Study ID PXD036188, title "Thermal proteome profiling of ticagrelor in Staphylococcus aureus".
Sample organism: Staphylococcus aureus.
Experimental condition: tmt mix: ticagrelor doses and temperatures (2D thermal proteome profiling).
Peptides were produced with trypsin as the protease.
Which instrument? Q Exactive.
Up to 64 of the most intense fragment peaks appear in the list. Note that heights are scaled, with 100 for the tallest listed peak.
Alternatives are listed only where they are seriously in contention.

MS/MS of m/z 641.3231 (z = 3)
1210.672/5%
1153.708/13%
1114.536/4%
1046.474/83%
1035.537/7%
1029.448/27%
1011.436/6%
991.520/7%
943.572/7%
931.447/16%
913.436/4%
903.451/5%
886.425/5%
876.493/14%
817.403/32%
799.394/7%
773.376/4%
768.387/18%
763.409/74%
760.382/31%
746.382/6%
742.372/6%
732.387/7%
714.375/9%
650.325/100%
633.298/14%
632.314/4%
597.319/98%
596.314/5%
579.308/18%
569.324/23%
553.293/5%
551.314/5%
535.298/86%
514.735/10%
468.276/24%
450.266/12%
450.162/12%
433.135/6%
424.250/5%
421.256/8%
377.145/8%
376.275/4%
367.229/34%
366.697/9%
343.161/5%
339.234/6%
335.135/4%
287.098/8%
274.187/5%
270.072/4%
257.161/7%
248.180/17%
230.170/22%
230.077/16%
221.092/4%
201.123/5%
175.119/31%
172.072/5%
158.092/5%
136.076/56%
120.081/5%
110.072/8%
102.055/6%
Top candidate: [TMT6plex]-HTEYGNDLLN[Deamidated]NFVR
P(correct): 95%
Modified residues: a TMT 6/10/11-plex tag on the N-terminus and deamidation on N10
Calculated mass: 1920.9533 Da
Explained intensity: 87%
Bonds covered: 13 of 13
Protein's organism: Staphylococcus aureus
Precursor neutral mass: 1920.947 Da
Order not shown by the fragments: none
Labelled peaks:
1210.672/5% <none>
1153.708/13% <none>
1114.536/4% <none>
1046.474/83% <b7>
1035.537/7% <none>
1029.448/27% <b7-NH3>
1011.436/6% <none>
991.520/7% <y8>
943.572/7% <none>
931.447/16% <b6>
913.436/4% <b6-H2O>
903.451/5% <a6>
886.425/5% <none>
876.493/14% <y7>
817.403/32% <b5>
799.394/7% <b5-H2O>
773.376/4% <none>
768.387/18% <none>
763.409/74% <y6>
760.382/31% <b4>
746.382/6% <y6-NH3>
742.372/6% <b4-H2O>
732.387/7% <a4>
714.375/9% <none>
650.325/100% <y5>
633.298/14% <y5-NH3>
632.314/4% <none>
597.319/98% <b3>
596.314/5% <none>
579.308/18% <b3-H2O>
569.324/23% <a3>
553.293/5% <none>
551.314/5% <none>
535.298/86% <y4>
514.735/10% <b7-H2O 2+>
468.276/24% <b2>
450.266/12% <b2-H2O>
450.162/12% <internal-YGND>
433.135/6% <none>
424.250/5% <none>
421.256/8% <y3>
377.145/8% <internal-N[Deamidated]NF>
376.275/4% <none>
367.229/34% <b1>
366.697/9% <none>
343.161/5% <internal-NDL>
339.234/6% <a1>
335.135/4% <internal-YGN>
287.098/8% <internal-GND>
274.187/5% <y2>
270.072/4% <none>
257.161/7% <y2-NH3>
248.180/17% <none>
230.170/22% <whole tag>
230.077/16% <internal-ND>
221.092/4% <internal-YG>
201.123/5% <none>
175.119/31% <y1>
172.072/5% <internal-GN>
158.092/5% <y1-NH3>
136.076/56% <immonium Y>
120.081/5% <immonium F>
110.072/8% <immonium H>
102.055/6% <immonium E>